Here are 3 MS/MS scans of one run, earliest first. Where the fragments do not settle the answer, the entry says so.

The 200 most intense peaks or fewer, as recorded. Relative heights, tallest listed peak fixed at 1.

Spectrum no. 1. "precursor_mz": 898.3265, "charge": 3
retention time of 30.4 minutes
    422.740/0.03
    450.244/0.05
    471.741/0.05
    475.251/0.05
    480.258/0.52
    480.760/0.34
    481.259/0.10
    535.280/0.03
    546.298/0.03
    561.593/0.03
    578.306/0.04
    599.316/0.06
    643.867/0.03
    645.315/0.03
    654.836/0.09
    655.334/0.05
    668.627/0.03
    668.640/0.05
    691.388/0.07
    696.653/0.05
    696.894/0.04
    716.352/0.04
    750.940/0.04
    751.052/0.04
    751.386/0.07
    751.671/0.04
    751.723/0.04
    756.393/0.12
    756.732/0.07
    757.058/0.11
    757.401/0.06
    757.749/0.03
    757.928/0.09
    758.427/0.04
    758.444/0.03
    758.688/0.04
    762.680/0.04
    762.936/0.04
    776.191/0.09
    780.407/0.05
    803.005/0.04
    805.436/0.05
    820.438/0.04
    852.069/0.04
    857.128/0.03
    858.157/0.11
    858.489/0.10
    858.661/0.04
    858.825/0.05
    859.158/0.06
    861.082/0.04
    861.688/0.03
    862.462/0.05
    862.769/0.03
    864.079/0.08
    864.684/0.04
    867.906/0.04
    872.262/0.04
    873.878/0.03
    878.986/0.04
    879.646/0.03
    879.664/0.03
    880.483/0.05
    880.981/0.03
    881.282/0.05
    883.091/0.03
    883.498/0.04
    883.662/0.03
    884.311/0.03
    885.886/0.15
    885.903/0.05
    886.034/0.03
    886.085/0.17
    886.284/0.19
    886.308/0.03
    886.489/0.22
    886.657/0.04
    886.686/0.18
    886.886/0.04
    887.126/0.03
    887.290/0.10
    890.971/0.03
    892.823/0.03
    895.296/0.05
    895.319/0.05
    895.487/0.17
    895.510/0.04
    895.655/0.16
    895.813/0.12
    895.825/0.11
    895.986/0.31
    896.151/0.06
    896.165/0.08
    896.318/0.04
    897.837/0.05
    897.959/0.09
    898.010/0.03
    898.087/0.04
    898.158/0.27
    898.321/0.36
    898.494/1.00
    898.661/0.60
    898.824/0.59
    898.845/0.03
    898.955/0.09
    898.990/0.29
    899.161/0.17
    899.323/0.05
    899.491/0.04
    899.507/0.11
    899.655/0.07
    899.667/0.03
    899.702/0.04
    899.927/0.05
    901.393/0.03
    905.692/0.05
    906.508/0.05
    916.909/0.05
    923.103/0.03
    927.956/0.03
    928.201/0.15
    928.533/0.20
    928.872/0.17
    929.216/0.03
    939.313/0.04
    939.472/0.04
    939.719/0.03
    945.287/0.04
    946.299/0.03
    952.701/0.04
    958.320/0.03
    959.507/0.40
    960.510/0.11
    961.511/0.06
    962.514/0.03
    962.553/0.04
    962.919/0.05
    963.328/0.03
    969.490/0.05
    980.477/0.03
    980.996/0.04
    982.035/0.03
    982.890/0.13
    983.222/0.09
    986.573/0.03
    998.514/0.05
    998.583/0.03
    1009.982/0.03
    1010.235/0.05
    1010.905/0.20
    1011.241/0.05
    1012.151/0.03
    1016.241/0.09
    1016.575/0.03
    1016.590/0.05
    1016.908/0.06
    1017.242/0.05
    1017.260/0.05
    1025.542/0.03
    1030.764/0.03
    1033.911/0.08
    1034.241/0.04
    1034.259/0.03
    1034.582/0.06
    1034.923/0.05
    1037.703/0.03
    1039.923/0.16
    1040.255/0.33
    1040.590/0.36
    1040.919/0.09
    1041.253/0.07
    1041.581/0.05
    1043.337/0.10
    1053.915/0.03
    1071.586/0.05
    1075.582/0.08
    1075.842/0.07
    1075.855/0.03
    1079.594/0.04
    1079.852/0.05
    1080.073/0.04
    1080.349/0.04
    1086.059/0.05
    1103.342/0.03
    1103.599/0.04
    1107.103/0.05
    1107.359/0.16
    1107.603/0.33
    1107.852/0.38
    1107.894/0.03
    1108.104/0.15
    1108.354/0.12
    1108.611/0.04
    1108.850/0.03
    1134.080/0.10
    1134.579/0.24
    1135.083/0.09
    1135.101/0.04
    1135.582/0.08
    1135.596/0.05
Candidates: not identified
Measured neutral mass: 2691.958 Da

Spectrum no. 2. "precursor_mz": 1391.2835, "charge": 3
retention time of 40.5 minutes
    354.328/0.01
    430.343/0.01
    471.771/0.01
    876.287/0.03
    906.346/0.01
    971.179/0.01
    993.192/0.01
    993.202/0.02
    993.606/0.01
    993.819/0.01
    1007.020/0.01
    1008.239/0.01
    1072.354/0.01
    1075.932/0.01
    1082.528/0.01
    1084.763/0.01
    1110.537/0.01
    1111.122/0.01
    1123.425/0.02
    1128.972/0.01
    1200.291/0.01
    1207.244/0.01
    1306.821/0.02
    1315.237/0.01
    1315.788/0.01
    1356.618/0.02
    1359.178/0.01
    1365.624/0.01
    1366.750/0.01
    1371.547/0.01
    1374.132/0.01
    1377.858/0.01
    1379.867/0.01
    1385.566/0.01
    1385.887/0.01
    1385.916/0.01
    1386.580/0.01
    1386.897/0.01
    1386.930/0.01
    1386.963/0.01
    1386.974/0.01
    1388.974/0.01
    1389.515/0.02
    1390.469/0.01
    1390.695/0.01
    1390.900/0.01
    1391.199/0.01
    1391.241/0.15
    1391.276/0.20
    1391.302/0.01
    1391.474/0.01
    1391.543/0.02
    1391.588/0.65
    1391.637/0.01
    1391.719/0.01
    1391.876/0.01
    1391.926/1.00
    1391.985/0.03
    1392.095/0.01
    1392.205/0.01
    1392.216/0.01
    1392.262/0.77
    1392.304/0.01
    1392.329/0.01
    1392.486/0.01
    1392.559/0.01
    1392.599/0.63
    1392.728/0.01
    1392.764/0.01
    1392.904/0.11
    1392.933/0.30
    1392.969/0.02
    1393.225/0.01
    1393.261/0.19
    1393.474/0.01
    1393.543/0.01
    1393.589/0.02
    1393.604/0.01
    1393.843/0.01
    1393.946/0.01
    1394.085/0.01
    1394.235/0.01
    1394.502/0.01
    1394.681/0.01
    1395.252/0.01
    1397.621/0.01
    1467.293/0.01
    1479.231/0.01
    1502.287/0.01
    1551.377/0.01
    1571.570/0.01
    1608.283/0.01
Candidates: not identified
Measured neutral mass: 4170.829 Da

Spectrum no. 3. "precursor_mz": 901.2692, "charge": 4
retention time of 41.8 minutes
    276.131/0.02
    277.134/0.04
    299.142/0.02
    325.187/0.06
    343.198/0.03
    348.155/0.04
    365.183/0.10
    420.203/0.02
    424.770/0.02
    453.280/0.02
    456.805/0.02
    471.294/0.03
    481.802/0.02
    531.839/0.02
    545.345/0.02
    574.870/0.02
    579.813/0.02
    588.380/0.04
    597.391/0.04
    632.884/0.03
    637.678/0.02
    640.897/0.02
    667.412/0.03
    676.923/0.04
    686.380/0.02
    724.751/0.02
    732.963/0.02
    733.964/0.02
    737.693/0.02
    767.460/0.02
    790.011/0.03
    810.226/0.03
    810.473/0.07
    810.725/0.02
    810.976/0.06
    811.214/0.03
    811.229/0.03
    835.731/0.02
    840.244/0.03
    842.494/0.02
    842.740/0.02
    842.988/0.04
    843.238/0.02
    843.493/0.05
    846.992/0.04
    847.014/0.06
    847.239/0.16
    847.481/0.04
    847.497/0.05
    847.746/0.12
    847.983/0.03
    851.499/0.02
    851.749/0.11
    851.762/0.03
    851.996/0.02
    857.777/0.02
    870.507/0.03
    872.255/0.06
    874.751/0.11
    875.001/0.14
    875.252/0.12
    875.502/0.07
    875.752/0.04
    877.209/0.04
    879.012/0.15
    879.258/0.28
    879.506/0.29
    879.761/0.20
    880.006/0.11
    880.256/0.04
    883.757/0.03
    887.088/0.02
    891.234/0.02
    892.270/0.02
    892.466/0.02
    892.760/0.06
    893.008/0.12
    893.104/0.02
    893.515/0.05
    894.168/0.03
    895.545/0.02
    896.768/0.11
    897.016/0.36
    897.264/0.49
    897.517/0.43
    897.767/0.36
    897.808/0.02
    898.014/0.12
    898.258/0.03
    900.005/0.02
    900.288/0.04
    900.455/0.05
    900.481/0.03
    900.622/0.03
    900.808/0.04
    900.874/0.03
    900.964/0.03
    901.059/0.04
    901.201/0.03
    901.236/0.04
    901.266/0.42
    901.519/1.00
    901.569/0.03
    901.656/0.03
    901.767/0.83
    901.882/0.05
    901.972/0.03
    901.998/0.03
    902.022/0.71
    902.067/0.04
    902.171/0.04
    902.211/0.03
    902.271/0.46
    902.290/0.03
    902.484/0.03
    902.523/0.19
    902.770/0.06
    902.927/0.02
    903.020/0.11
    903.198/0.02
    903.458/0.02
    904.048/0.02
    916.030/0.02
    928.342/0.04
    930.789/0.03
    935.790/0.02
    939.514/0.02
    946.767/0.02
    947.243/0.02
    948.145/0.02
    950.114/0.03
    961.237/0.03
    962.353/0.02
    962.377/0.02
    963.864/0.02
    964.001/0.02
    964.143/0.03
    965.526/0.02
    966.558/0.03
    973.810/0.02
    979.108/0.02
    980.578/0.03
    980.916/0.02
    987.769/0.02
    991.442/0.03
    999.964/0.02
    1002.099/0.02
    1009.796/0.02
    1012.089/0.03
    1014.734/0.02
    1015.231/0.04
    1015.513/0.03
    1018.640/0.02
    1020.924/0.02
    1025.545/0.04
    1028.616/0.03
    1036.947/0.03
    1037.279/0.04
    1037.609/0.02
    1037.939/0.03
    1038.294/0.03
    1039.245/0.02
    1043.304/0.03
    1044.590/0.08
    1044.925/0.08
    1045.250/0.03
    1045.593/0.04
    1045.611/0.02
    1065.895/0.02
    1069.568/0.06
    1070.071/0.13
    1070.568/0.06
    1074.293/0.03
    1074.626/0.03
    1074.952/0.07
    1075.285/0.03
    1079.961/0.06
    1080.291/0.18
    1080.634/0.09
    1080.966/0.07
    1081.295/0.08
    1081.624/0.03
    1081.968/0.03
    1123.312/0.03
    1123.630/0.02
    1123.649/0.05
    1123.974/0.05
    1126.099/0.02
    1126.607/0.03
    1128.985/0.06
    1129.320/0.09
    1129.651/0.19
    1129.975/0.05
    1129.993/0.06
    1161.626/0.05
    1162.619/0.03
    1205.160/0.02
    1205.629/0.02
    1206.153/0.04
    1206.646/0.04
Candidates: unknown
Measured neutral mass: 3601.048 Da

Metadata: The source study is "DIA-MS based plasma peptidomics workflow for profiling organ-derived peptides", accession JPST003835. The sample material stems from Mus musculus. The sample: material: kidney; extract: endogenous peptide extract. Keep in mind that nobody digested this sample with a protease before measuring it. Instrument for these spectra: timsTOF HT.